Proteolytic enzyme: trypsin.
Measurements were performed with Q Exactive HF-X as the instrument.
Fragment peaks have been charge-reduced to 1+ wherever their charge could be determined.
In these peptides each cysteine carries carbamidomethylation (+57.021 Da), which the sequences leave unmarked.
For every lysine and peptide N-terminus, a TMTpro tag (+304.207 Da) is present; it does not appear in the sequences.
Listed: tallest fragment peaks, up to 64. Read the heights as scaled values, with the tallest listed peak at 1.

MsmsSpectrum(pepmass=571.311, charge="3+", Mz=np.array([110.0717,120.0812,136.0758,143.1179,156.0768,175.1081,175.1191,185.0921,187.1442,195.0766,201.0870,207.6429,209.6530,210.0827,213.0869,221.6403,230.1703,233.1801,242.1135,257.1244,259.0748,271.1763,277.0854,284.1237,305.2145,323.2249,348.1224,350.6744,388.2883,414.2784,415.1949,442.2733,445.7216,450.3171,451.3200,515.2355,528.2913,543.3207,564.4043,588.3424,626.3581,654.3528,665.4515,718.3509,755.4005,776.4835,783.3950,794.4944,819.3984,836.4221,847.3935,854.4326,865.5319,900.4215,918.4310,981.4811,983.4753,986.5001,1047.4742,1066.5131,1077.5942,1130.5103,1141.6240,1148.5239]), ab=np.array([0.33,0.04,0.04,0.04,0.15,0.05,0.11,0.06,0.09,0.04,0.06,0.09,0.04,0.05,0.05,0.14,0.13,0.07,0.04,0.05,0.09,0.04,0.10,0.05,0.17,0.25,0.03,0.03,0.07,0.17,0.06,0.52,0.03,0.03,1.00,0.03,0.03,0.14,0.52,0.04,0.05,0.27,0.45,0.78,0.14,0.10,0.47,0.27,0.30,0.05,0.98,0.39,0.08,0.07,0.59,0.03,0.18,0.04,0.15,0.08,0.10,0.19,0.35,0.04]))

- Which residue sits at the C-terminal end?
  Lysine [K].

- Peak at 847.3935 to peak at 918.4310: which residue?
  Measured gap 71.0375 versus residue mass 71.0371: a match to alanine (A).

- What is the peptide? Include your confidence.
  HEM[Oxidation]EAETLK - 0.99

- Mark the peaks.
  451.3200 = y1; 847.3935 = b4; 718.3509 = b3; 918.4310 = b5; 442.2733 = b1; 564.4043 = y2; 783.3950 = b4-CH4SO; 665.4515 = y3; 854.4326 = b5-CH4SO; 110.0717 = imm H; 819.3984 = a4; 794.4944 = y4; 654.3528 = b3-CH4SO; 1130.5103 = b7-H2O; 983.4753 = b6-CH4SO; 305.2145 = intact tag; 414.2784 = a1; 1047.4742 = b6; 543.3207 = a2; 221.6403 = b1++; 776.4835 = y4-H2O; 277.0854 = internal EM[Oxidation]; 259.0748 = internal EM[Oxidation]-H2O; 865.5319 = y5; 900.4215 = b5-H2O; 415.1949 = b4-H2O++; 201.0870 = internal EA; 1148.5239 = b7; 348.1224 = internal M[Oxidation]EA; 515.2355 = b6-H2O++; 350.6744 = b3-H2O++

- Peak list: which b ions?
  b1, b3, b4, b5, b6 and b7.

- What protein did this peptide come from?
  THUMP domain-containing protein 3 (THUMPD3, A0A9F2R525), residues 226 to 234.

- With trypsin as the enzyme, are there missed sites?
  Missed cleavages: none.

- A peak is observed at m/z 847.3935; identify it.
  The peak at m/z 847.3935 is b4: the first 4 residues (HEME), charge 1+.